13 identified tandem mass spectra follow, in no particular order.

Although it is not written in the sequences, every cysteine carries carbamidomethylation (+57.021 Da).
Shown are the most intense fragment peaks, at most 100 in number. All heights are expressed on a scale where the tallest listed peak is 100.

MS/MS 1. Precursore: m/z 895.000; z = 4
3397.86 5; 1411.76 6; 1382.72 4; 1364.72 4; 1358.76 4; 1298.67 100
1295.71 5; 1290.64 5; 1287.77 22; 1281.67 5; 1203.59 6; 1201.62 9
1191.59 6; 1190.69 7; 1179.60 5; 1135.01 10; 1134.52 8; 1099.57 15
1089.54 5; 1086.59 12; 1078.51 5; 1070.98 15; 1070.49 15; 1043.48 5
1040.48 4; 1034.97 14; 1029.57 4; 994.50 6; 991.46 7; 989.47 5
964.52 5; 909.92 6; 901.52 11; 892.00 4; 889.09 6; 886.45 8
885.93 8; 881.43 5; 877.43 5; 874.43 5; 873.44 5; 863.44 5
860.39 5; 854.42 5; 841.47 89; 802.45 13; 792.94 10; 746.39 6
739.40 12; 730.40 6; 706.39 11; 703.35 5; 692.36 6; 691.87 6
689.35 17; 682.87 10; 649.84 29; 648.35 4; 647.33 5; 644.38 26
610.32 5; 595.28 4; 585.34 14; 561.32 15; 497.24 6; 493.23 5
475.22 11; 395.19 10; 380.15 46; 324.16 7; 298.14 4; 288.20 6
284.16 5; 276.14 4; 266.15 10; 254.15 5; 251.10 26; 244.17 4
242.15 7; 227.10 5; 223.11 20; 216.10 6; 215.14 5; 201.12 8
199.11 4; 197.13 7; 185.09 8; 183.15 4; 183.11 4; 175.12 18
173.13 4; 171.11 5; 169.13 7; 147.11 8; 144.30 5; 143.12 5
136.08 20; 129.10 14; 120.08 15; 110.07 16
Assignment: VTALVGDREGTPVSIVVTTPPEAPPALGTLHVVQR
Confidence: 0.90
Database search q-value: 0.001
Species: Homo sapiens
Peak labels: imm. H at 110.07; a2 at 173.13; y1 at 175.12; b2-H2O at 183.11; b2 at 201.12; internal ALG at 242.15; a3 at 244.17; b3-H2O at 254.15; internal APP at 266.15; internal PVS at 284.16; internal PEA at 298.14; internal PPE at 324.16; internal PPEA at 395.19; y16 3+ at 561.32; y12 2+ at 644.38; b13 2+ at 648.35; b14-H2O 2+ at 682.87; b14 2+ at 691.87; b15-H2O 2+ at 739.40; y15 2+ at 792.94; y16 2+ at 841.47; y17 2+ at 892.00; b11 at 1099.57; b12-NH3 at 1179.60; y11 at 1190.69; y12 at 1287.77; b13 at 1295.71; b14-H2O at 1364.72; b14 at 1382.72

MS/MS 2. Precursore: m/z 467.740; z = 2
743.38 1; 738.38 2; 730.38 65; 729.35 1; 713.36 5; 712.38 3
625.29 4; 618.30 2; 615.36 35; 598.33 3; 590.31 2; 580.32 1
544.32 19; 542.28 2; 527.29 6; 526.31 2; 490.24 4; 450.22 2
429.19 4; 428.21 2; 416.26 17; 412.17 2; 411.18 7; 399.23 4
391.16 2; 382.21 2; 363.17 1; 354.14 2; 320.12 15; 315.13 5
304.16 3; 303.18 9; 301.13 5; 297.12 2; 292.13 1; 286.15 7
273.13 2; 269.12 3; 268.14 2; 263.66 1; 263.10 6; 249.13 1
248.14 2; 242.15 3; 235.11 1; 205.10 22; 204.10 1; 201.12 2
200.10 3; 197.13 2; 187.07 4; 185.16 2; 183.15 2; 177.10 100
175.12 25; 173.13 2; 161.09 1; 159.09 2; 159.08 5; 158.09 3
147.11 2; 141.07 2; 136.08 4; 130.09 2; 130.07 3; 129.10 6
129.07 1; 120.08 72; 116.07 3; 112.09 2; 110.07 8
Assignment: M(ox)ATAQLQR
Confidence: 0.98
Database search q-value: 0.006
Species: Homo sapiens
Peak labels: imm. R-NH3 at 112.09; y1-NH3 at 158.09; y1 at 175.12; y2-NH3 at 286.15; y2 at 303.18; b3 at 320.12; a4 at 363.17; b4 at 391.16; y3-NH3 at 399.23; y3 at 416.26; y4-H2O at 526.31; y4-NH3 at 527.29; y4 at 544.32; y5-NH3 at 598.33; y5 at 615.36

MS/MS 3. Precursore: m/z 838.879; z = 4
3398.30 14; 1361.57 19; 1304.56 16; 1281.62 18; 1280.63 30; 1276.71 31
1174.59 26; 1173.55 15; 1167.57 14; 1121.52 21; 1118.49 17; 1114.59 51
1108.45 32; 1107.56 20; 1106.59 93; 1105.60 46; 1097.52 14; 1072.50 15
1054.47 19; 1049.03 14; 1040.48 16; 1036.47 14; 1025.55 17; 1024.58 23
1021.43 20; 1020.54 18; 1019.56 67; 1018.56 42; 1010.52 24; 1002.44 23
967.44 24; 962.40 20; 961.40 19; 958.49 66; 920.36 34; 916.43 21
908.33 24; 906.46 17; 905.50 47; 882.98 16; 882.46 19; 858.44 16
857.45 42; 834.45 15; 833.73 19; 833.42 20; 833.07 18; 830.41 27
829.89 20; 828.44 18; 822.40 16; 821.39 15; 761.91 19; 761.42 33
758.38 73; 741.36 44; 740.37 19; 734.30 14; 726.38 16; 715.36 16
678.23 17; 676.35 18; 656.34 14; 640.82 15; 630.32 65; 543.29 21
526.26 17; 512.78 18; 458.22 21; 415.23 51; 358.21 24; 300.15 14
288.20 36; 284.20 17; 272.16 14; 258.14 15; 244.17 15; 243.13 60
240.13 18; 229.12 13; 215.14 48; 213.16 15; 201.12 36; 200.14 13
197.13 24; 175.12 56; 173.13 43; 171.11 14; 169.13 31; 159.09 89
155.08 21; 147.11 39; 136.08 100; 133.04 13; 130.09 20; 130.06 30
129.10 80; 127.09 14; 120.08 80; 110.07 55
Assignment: IEFDNDADPTSESKEDQWMGVTVQSQGPGGK
Confidence: 0.90
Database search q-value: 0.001
Species: Homo sapiens
Peak labels: imm. F at 120.08; y1-H2O at 129.10; y1-NH3 at 130.09; y1 at 147.11; imm. W at 159.09; a2 at 215.14; internal GVT-H2O at 240.13; b2 at 243.13; internal GVT at 258.14; y4 at 358.21; y5 at 415.23; y6-NH3 at 526.26; y6 at 543.29; y7 at 630.32; b6 at 734.30; y8-H2O at 740.37; y8-NH3 at 741.36; y8 at 758.38; y9 at 857.45; b8 at 920.36; y10 at 958.49; b17 2+ at 961.40; y12 at 1114.59

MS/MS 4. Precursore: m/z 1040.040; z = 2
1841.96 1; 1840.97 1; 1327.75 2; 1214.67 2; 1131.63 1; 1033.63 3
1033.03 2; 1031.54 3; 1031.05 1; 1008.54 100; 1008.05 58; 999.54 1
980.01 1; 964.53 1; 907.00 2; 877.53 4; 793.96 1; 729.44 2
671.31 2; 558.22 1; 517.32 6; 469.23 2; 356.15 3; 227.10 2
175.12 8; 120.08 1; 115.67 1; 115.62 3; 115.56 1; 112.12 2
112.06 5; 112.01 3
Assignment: MAPEEIIM(ox)DRPFLFVVR
Confidence: 0.90
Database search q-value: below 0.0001
Species: Homo sapiens
Peak labels: imm. F at 120.08; y1 at 175.12; y8 2+ at 517.32; b5 at 558.22; b6 at 671.31; y7 at 877.53; prec-CH4SO 2+ at 1008.05; prec-CH4SO 2+ 13C at 1008.54; y8 at 1033.63; y9-NH3 at 1131.63; b16-CH4SO at 1840.97; b16-CH4SO 13C at 1841.96

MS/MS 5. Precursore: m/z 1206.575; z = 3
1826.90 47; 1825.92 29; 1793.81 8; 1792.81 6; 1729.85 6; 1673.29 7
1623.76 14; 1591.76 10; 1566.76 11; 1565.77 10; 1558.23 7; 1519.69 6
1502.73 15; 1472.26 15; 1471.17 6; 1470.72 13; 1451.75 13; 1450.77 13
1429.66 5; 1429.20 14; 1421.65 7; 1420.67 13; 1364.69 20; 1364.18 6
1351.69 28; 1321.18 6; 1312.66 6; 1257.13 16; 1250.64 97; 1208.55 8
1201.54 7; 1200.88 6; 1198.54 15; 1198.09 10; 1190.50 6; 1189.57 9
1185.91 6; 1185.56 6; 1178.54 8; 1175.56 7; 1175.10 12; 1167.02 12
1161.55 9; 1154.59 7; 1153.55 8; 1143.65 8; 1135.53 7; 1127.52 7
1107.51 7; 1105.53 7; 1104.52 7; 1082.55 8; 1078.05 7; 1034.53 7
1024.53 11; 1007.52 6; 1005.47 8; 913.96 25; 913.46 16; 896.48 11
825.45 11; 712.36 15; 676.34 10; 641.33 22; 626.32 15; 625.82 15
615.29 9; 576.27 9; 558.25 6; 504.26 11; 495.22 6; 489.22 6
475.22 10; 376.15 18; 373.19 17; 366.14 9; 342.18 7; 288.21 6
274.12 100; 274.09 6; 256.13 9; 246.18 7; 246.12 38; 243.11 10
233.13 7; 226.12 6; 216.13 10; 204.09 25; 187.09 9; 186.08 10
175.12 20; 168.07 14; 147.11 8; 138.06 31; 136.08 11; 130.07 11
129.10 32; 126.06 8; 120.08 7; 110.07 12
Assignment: SWVNQM(ox)ESQTGEASKLPYDVTPEQALAHEEVK
Confidence: 0.99
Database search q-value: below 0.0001
Species: Homo sapiens
Peak labels: imm. H at 110.07; y1-H2O at 129.10; imm. Y at 136.08; y1 at 147.11; internal SK at 216.13; internal NQ at 243.11; a2 at 246.12; y2 at 246.18; b2 at 274.12; internal VNQ at 342.18; b3 at 373.19; internal PYD at 376.15; internal PYDV at 475.22; internal HEEV at 495.22; y4 at 504.26; internal PYDVT at 576.27; b5 at 615.29; y11 2+ at 625.82; y5 at 641.33; y12 2+ at 676.34; y6 at 712.36; y7 at 825.45; y8 at 896.48; y16 2+ at 913.46; y16 2+ 13C at 913.96; y9-NH3 at 1007.52; y9 at 1024.53; y11 at 1250.64; y12 at 1351.69; y25 2+ at 1364.18; y13 at 1450.77; y14 at 1565.77; y14 13C at 1566.76; b16 at 1792.81; b16 13C at 1793.81; y16 at 1825.92

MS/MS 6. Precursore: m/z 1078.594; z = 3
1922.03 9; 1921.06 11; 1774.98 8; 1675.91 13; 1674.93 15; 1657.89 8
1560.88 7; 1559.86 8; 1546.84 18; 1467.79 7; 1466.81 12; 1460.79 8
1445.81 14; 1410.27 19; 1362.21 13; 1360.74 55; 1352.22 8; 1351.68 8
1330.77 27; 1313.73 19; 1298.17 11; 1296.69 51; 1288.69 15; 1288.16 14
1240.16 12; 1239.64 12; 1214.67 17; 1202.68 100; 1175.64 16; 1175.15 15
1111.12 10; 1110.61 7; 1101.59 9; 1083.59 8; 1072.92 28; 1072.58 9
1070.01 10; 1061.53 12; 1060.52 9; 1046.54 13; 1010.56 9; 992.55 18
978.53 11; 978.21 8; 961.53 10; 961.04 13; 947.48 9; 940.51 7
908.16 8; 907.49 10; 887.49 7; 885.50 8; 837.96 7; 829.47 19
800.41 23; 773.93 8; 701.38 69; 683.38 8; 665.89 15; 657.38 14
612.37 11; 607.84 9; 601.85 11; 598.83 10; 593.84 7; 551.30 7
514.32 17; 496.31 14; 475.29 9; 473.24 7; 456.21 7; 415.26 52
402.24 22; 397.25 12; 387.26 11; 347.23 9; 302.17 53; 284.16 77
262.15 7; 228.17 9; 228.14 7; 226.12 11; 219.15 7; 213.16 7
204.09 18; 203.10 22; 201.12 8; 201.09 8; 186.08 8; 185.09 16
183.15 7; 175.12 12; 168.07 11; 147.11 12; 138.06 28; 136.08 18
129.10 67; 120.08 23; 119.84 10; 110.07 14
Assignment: TTVLVKNEESLVFVQTDKPIYKPEQTVK
Confidence: 0.99
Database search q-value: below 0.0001
Species: Bos taurus
Peak labels: imm. F at 120.08; y1-H2O at 129.10; imm. Y at 136.08; y1 at 147.11; b2-H2O at 185.09; internal TV at 201.12; b2 at 203.10; internal VL at 213.16; internal VQ at 228.14; y2-H2O at 228.17; b3-H2O at 284.16; b3 at 302.17; y3 at 347.23; a4 at 387.26; b4-H2O at 397.25; b4 at 415.26; internal PEQT at 456.21; internal QTDK at 473.24; y4 at 475.29; b5-H2O at 496.31; b5 at 514.32; b10 2+ at 551.30; b11-H2O 2+ at 598.83; y10 2+ at 601.85; b11 2+ at 607.84; b12 2+ at 657.38; y11 2+ at 665.89; y6-H2O at 683.38; y6 at 701.38; y13 2+ at 773.93; y7 at 829.47; y14 2+ at 837.96; b8 at 885.50; y15 2+ at 887.49; y16 2+ at 961.04; y25 3+ at 978.21; y8 at 992.55; y17 2+ at 1010.56; prec-H2O 3+ at 1072.58; prec-NH3 3+ at 1072.92; b10 at 1101.59; y19 2+ at 1110.61; y19 2+ 13C at 1111.12; y20 2+ at 1175.15; y10 at 1202.68; b11 at 1214.67; y21 2+ at 1239.64; y22-NH3 2+ at 1288.16; y22 2+ at 1296.69; b12 at 1313.73; y11 at 1330.77; y23-NH3 2+ at 1352.22; y23 2+ at 1360.74; y24 2+ at 1410.27; y12 at 1445.81; b13 at 1460.79; y25 2+ at 1466.81; y13 at 1546.84; b14 at 1559.86; y14-NH3 at 1657.89; y14 at 1674.93; y16 at 1921.06

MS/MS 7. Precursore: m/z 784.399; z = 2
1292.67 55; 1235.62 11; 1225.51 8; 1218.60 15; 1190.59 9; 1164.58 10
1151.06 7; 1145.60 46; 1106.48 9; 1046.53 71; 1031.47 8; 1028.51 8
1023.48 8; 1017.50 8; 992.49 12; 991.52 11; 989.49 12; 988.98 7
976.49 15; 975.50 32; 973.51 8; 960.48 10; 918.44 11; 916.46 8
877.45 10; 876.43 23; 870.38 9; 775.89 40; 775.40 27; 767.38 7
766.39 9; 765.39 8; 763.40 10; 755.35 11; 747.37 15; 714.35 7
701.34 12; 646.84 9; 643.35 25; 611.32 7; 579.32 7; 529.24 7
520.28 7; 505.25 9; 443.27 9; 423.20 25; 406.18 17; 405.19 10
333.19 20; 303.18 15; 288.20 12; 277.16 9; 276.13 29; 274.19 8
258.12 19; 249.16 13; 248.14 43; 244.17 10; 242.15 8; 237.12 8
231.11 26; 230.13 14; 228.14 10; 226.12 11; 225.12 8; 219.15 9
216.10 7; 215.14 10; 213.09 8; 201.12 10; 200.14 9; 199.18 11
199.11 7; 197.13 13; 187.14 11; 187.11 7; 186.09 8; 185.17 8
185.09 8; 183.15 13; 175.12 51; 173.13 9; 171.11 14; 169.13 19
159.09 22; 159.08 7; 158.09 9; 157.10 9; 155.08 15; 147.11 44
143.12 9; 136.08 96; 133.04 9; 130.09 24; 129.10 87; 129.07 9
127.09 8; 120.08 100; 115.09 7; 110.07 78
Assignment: QFFVAVEREEWK
Confidence: 0.99
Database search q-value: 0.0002
Species: Homo sapiens
Peak labels: imm. F at 120.08; y1-H2O at 129.10; y1-NH3 at 130.09; internal VA-CO at 143.12; y1 at 147.11; imm. W at 159.09; internal VA at 171.11; a2 at 248.14; b2-H2O at 258.12; b2 at 276.13; y2 at 333.19; b3-H2O at 405.19; b3-NH3 at 406.18; b3 at 423.20; b4-NH3 at 505.25; y10 2+ at 646.84; y5 at 747.37; prec-H2O 2+ at 775.40; prec-NH3 2+ at 775.89; y6 at 876.43; b8-NH3 at 960.48; y7 at 975.50; y8-H2O at 1028.51; y8 at 1046.53; y9 at 1145.60; b10-NH3 at 1218.60; b10 at 1235.62; y10 at 1292.67

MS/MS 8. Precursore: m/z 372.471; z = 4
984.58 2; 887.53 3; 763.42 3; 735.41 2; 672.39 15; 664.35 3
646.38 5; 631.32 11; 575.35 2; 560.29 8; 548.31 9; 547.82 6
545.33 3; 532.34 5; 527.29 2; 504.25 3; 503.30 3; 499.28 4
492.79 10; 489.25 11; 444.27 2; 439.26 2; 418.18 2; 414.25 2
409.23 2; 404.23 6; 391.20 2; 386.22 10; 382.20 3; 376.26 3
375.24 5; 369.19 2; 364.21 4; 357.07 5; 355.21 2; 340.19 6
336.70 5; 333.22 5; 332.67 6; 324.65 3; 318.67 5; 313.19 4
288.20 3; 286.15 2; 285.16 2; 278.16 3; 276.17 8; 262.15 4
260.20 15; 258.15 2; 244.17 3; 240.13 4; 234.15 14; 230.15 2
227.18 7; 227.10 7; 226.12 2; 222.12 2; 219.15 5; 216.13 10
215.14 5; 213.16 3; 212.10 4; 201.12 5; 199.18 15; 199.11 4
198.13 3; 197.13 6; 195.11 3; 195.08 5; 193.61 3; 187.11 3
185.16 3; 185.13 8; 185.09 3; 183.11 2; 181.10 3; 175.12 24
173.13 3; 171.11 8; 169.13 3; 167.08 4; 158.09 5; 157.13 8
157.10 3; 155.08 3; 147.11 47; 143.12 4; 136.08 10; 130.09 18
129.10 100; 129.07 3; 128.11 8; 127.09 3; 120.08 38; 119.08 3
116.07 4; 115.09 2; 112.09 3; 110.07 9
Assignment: VFKQPSKPEIVSK
Confidence: 0.99
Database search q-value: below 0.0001
Species: Homo sapiens
Peak labels: imm. F at 120.08; y1-H2O at 129.10; y1-NH3 at 130.09; y1 at 147.11; y4-NH3 2+ at 215.14; y2-H2O at 216.13; a2 at 219.15; y2 at 234.15; internal PSK at 313.19; y3 at 333.22; y6 2+ at 336.70; internal PEI at 340.19; b3 at 375.24; internal FKQ at 404.23; y11 3+ at 414.25; internal PEIV at 439.26; y8 2+ at 444.27; y9 2+ at 492.79; b4 at 503.30; y10-H2O 2+ at 547.82; y10-NH3 2+ at 548.31; y5 at 575.35; y6 at 672.39; y8 at 887.53; y9 at 984.58

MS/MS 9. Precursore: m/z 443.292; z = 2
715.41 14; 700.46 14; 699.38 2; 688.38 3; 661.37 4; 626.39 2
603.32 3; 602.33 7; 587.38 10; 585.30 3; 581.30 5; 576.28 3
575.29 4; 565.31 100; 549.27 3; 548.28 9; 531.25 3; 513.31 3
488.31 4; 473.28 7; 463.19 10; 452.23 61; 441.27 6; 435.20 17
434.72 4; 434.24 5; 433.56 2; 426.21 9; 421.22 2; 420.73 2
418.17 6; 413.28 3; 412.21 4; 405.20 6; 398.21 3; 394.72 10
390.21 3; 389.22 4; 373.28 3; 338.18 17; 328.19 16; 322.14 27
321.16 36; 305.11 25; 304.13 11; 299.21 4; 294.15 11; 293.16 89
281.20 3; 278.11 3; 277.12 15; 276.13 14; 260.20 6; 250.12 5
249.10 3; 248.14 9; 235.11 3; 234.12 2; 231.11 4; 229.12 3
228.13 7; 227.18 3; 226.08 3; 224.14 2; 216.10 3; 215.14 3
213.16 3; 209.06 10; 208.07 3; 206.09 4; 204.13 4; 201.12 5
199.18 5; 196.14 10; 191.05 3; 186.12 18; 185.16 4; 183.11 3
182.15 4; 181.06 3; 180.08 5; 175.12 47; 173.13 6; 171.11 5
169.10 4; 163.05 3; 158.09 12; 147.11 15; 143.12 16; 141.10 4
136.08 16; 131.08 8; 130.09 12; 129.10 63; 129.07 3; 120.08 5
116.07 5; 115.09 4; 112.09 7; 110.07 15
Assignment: GKIVDLLK
Confidence: 0.90
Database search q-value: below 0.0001
Species: Homo sapiens
Peak labels: y1-H2O at 129.10; y1-NH3 at 130.09; y1 at 147.11; b2-NH3 at 169.10; b2 at 186.12; y2 at 260.20; b3-H2O at 281.20; b3 at 299.21; y3 at 373.28; y4 at 488.31; b5 at 513.31; y5 at 587.38; b6 at 626.39; y6 at 700.46

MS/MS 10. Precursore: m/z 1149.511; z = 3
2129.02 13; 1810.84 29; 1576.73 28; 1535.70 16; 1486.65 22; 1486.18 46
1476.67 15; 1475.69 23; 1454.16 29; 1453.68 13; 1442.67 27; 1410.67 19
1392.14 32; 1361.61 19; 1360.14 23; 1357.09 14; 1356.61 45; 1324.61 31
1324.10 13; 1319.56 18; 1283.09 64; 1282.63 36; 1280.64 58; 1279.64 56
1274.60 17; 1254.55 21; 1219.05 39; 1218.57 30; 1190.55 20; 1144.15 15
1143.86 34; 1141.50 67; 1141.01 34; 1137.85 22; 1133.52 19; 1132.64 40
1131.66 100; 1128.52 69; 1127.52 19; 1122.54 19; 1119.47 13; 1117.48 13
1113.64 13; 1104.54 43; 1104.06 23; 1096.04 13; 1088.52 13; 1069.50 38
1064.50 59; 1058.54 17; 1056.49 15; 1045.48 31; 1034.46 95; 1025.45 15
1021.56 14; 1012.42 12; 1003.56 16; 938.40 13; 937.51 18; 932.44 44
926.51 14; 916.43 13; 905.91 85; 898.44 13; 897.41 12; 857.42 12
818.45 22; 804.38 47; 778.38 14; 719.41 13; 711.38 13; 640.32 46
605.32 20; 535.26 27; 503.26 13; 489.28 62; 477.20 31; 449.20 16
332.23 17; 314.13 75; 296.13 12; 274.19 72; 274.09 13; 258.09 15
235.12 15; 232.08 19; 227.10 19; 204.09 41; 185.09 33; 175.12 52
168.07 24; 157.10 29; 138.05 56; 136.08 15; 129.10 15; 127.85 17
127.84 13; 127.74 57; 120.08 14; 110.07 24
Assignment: SPEYSTAM(ox)GAGGGHPEAFESSTPLHQAEDSQVR
Confidence: 0.90
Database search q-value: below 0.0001
Species: Homo sapiens
Peak labels: imm. H at 110.07; imm. F at 120.08; imm. Y at 136.08; a2 at 157.10; y1 at 175.12; b2 at 185.09; y2 at 274.19; b3-H2O at 296.13; b3 at 314.13; a4 at 449.20; b4 at 477.20; y4 at 489.28; y9 2+ at 535.26; y11 2+ at 640.32; y7 at 804.38; y8 at 932.44; y19 2+ at 1064.50; y9 at 1069.50; y23 2+ at 1218.57; y11 at 1279.64; y11 13C at 1280.64; y29-H2O 2+ at 1476.67

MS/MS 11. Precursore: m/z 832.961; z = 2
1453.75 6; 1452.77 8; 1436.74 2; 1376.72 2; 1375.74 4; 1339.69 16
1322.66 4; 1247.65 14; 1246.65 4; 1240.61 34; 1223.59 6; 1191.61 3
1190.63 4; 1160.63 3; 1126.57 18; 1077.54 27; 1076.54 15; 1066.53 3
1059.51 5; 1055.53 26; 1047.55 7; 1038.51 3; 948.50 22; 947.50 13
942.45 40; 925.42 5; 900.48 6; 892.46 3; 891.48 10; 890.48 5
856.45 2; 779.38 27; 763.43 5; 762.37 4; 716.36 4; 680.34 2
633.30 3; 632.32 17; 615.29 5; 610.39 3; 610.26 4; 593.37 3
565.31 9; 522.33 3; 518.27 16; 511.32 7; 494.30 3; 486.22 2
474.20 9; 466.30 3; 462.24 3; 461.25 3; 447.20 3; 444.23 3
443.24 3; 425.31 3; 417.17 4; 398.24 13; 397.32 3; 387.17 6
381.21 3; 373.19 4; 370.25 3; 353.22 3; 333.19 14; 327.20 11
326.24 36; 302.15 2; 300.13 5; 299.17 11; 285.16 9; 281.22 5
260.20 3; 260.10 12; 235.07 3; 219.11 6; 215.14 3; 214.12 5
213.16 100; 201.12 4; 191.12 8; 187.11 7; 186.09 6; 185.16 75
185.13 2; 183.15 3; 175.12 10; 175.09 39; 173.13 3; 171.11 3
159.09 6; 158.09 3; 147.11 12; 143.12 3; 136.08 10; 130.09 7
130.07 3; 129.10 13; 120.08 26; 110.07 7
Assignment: LVLVNALYFNGQWK
Confidence: 0.99
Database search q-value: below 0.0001
Species: Homo sapiens
Peak labels: imm. F at 120.08; y1-H2O at 129.10; y1-NH3 at 130.09; imm. Y at 136.08; y1 at 147.11; internal NA-CO at 158.09; imm. W at 159.09; internal AL at 185.13; a2 at 185.16; internal NA at 186.09; b2 at 213.16; internal VN at 214.12; internal VNA at 285.16; internal NAL at 299.17; internal NGQ at 300.13; b3 at 326.24; internal LVN at 327.20; y2 at 333.19; a4 at 397.32; internal LVNA at 398.24; b4 at 425.31; y3-H2O at 443.24; y3-NH3 at 444.23; internal FNGQ at 447.20; y3 at 461.25; internal NALY at 462.24; y4 at 518.27; b5-NH3 at 522.33; b6-NH3 at 593.37; b6 at 610.39; y5-NH3 at 615.29; y5 at 632.32; y6-NH3 at 762.37; y6 at 779.38; y7-NH3 at 925.42; y7 at 942.45; y8-NH3 at 1038.51; y8 at 1055.53; y9 at 1126.57; y10-NH3 at 1223.59; y10 at 1240.61; y11-NH3 at 1322.66; y11 at 1339.69; y12 at 1452.77

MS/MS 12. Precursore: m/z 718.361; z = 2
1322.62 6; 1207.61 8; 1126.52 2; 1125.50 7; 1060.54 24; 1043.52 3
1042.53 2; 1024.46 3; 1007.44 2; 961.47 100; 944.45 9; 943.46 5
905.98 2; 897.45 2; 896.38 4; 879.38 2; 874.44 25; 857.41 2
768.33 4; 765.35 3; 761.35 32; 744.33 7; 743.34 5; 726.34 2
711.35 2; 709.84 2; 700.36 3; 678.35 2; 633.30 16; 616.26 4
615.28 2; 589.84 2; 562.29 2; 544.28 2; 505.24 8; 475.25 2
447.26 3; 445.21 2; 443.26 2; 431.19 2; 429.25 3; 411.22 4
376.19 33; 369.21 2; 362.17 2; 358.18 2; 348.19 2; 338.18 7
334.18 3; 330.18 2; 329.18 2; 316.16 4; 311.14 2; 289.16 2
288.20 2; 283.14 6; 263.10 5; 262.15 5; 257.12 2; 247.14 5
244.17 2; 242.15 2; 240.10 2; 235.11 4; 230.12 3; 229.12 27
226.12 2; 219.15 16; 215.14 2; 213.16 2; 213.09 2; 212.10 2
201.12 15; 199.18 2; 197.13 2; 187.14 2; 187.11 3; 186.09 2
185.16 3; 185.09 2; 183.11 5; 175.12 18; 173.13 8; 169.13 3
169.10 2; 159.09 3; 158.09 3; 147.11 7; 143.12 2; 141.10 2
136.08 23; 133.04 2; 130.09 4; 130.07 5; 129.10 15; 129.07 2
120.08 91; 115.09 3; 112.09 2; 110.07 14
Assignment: LDFVSLQQENSR
Confidence: 0.99
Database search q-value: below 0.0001
Species: Homo sapiens
Peak labels: imm. R-NH3 at 112.09; imm. F at 120.08; y1-NH3 at 158.09; internal VS-H2O at 169.10; y1 at 175.12; internal VS at 187.11; a2 at 201.12; internal FV-CO at 219.15; b2 at 229.12; internal DF-CO at 235.11; internal LQ at 242.15; internal FV at 247.14; internal QQ at 257.12; y2 at 262.15; internal DF at 263.10; internal SLQ at 329.18; internal FVS at 334.18; a3 at 348.19; b3-H2O at 358.18; internal DFV at 362.17; b3 at 376.19; a4 at 447.26; b4 at 475.25; y4 at 505.24; b5-H2O at 544.28; b5 at 562.29; y5-H2O at 615.28; y5-NH3 at 616.26; y5 at 633.30; y6-H2O at 743.34; y6-NH3 at 744.33; y6 at 761.35; y7-NH3 at 857.41; y7 at 874.44; y8-H2O at 943.46; y8-NH3 at 944.45; y8 at 961.47; b9 at 1060.54; y10 at 1207.61; y11 at 1322.62

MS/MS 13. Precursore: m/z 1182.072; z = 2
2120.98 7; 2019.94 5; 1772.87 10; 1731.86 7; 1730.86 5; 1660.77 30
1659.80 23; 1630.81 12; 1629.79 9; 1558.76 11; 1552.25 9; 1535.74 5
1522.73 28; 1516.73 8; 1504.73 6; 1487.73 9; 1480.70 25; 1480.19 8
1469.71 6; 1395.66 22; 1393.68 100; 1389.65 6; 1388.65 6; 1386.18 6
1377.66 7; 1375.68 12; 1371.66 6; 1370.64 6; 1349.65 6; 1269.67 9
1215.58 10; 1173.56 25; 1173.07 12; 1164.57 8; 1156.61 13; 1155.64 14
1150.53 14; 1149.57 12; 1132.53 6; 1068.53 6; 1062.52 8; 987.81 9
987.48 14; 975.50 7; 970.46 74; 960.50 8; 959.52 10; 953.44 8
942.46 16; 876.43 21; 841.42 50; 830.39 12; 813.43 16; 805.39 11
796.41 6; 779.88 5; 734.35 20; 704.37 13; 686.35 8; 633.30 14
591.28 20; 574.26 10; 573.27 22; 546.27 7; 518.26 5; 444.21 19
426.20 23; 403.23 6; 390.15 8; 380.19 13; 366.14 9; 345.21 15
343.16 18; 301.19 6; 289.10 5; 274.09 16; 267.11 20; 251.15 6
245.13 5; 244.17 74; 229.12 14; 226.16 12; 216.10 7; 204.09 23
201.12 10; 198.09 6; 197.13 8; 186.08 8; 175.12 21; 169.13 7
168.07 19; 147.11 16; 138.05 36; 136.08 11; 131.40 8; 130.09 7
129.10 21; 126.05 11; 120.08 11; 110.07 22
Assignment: DLNTFLHEPFSSVAATCQTPK
Confidence: 0.99
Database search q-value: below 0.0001
Species: Homo sapiens
Peak labels: imm. H at 110.07; imm. F at 120.08; y1-H2O at 129.10; y1-NH3 at 130.09; y1 at 147.11; internal NT-H2O at 198.09; a2 at 201.12; internal NT at 216.10; y2-H2O at 226.16; b2 at 229.12; y2 at 244.17; internal PF at 245.13; internal LH at 251.15; internal HE at 267.11; internal CQ at 289.10; b3 at 343.16; y3 at 345.21; internal LHE at 380.19; internal TCQ at 390.15; b4-H2O at 426.20; b4 at 444.21; b5-H2O at 573.27; b5-NH3 at 574.26; b5 at 591.28; y5 at 633.30; b6-H2O at 686.35; b6 at 704.37; y6 at 734.35; b14 2+ at 779.88; y7 at 805.39; a7 at 813.43; y15 2+ at 830.39; b7 at 841.42; y8 at 876.43; a8 at 942.46; b8-NH3 at 953.44; b8 at 970.46; y9 at 975.50; y10 at 1062.52; y11-NH3 at 1132.53; y11 at 1149.57; prec-H2O 2+ at 1173.07; prec-NH3 2+ at 1173.56; b12-H2O at 1370.64; y13-H2O at 1375.68; b12 at 1388.65; b12 13C at 1389.65; y13 at 1393.68; b13-H2O at 1469.71; b13 at 1487.73; y14-H2O at 1504.73; y14 at 1522.73; b14 at 1558.76; b15 at 1629.79; y15 at 1659.80; b16 at 1730.86; b16 13C at 1731.86; y16 at 1772.87

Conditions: Sample origin: Homo sapiens. Experimental condition: material: integrin adhesion complexes from keratinocytes; time: 72 h culture; extract: DTBP-crosslinked integrin adhesion complex isolation, in-gel trypsin digestion. The peptides come from proteins digested with trypsin. The instrument in this experiment was Q Exactive HF.